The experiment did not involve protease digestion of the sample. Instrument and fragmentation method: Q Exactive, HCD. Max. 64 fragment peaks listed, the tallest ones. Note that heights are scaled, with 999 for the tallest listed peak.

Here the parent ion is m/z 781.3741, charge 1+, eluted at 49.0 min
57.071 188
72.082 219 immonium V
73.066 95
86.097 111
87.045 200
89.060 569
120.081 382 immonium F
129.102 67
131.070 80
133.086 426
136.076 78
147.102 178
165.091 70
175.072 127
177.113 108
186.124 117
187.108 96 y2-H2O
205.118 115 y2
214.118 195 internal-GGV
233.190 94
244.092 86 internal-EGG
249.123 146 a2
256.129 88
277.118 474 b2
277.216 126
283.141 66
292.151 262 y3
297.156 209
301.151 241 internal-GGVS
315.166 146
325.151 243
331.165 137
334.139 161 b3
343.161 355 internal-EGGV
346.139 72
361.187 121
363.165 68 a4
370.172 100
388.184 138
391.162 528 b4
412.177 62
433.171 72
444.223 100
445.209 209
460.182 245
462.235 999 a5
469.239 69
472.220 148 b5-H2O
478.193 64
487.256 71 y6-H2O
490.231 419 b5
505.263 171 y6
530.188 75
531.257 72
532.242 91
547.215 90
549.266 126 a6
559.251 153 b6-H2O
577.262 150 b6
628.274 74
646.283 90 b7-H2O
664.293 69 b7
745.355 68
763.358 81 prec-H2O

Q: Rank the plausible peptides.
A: FEGGVSSV
ID confidence: 0.99